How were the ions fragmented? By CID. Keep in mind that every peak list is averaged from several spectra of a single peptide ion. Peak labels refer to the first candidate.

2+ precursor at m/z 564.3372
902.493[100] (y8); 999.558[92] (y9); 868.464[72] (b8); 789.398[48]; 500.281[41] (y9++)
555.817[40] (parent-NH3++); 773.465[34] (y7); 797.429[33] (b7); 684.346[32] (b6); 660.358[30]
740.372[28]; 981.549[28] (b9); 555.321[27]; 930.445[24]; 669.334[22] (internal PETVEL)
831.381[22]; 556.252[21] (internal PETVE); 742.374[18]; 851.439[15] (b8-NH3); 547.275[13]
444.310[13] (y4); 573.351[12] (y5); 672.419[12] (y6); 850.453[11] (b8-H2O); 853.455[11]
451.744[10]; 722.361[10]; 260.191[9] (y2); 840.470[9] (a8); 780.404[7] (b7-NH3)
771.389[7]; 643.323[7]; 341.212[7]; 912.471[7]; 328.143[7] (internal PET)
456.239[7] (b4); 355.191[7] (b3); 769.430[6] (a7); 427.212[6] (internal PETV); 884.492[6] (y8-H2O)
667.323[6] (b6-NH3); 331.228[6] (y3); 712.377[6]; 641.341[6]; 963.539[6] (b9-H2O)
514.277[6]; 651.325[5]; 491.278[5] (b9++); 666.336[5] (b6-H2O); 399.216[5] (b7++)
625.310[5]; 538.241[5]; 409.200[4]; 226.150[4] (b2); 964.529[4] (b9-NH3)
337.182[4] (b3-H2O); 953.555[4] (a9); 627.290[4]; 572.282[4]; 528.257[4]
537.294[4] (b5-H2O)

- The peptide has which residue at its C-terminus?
  K, that is, lysine.

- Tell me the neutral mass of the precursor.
  The expression (m/z − 1.00728) × 2 evaluates to 1126.660 Da.

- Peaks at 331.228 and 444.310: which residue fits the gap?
  Here the gap is 113.082, a match for leucine or isoleucine (L/I) with its residue mass of 113.084.

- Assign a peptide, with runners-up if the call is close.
  KPETVELAIK
Probability: 99%

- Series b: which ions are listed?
  b2, b3, b4, b6, b7, b8 and b9.

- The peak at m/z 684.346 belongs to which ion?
  The ion b6 gives the peak at m/z 684.346; it corresponds to the first 6 residues (KPETVE), charge 1+.

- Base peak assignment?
  The identity of the m/z 902.493 peak is y8: the last 8 residues (ETVELAIK), charge 1+.

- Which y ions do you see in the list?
  y2, y3, y4, y5, y6, y7, y8 and y9.